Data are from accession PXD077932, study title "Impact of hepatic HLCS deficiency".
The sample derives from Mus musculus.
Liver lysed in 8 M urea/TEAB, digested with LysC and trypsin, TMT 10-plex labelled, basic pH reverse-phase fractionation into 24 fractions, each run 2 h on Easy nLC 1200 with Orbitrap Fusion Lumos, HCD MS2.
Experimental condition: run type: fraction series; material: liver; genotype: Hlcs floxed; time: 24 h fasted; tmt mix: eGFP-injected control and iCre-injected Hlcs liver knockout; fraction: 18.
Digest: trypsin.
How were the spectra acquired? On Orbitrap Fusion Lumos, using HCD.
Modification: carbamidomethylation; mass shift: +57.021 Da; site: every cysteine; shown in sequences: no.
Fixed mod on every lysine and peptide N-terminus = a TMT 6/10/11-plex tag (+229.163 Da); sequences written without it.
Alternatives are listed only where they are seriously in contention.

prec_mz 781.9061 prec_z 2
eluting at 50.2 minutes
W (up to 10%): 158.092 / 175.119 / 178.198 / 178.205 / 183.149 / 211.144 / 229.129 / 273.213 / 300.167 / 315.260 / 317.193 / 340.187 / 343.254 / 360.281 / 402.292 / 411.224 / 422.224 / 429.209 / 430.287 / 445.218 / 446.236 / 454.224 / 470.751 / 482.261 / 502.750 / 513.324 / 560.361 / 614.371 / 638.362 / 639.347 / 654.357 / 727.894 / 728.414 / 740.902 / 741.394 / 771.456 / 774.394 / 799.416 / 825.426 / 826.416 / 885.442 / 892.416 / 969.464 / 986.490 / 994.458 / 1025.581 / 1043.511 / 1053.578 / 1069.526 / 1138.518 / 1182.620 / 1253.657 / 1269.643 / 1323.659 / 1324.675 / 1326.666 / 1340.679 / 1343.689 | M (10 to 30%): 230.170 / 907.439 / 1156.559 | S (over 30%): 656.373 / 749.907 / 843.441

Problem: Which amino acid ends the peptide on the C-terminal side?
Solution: R (arginine).

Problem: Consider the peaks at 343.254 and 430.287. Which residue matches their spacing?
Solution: Observed difference: 87.033. Matching residue: serine (S). Residue mass: 87.032.

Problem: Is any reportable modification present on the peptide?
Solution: Yes. Present: oxidation on M3.

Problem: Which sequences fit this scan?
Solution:
1. LSM[Oxidation]TNDPLEAAR 99%

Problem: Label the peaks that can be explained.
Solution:
175.119	y1
317.193	y3
446.236	y4
656.373	y6
885.442	y8
986.490	y9
343.254	b1
430.287	b2
907.439	b6
158.092	y1-NH3
229.129	y2-NH3
300.167	y3-NH3
429.209	y4-NH3
638.362	y6-H2O
639.347	y6-NH3
969.464	y9-NH3
1069.526	y10-CH4SO
1156.559	y11-CH4SO
513.324	b3-CH4SO
614.371	b4-CH4SO
728.414	b5-CH4SO
774.394	b5-H2O
843.441	b6-CH4SO
1053.578	b8-CH4SO
1182.620	b9-CH4SO
1253.657	b10-CH4SO
315.260	a1
402.292	a2
749.907	parent-CH4SO^2
183.149	internal-PL-CO
211.144	internal-PL
340.187	internal-PLE
411.224	internal-PLEA
482.261	internal-PLEAA
230.170	whole tag

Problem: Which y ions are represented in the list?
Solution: y1, y3, y4, y6, y8 and y9.

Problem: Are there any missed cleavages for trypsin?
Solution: Zero missed sites.

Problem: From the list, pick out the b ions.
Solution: b1, b2 and b6.